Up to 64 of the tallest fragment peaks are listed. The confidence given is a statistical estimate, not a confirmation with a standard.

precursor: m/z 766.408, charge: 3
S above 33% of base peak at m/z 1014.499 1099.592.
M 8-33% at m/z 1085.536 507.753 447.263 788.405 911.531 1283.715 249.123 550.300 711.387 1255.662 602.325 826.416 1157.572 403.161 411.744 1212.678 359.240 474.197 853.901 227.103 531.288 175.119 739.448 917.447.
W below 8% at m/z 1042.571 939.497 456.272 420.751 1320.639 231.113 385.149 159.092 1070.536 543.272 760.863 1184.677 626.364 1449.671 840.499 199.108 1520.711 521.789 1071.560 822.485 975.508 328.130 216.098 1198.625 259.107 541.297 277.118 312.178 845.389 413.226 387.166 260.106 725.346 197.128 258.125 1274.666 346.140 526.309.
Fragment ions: [(175.119, "y1 +R"), (359.240, "y3 +AI"), (531.288, "y5 +GD"), (602.325, "y6 +A"), (788.405, "y7 +W"), (917.447, "y8 +E"), (1014.499, "y9 +P"), (507.753, "y9++"), (1085.536, "y10 +A"), (543.272, "y10++"), (1198.625, "y11 +I"), (626.364, "b6"), (739.448, "b7 +L"), (840.499, "b8 +T"), (420.751, "b8++"), (911.531, "b9 +A"), (456.272, "b9++"), (1042.571, "b10 +M"), (521.789, "b10++"), (1099.592, "b11 +G"), (550.300, "b11++"), (1212.678, "b12 +I"), (1283.715, "b13 +A"), (822.485, "b8-H2O"), (411.744, "b8-H2O++"), (447.263, "b9-H2O++"), (541.297, "b11-H2O++"), (1184.677, "a12"), (199.108, "int(PE-CO)"), (227.103, "int(PE)"), (258.125, "int(WA)"), (260.106, "int(AMG)"), (387.166, "int(EWA)"), (159.092, "immonium W")]
Shortlist:
#1 VRPSSVLTAMGIAPEWAGDAIR - 99%
Calculated mass: 2296.1998 Da | Bonds covered: 14 of 21 | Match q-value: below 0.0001 | Species: Paracoccus denitrificans
Probable second peptide in the scan: EFSGAVWAEYSMLDGQLTHR [z=3] - b2 277.118, y2 312.178, y3 413.226, y4 526.309, y6 711.387, y7 826.416, y8 939.497, y9 1070.536, y10 1157.572, y11 1320.639, y12 1449.671, y13 1520.711

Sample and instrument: Species sampled: Paracoccus denitrificans SD1. Recorded for this sample: material: cells. Proteins were cut into peptides with trypsin. The instrument was Orbitrap Exploris 480, and the fragmentation method was HCD.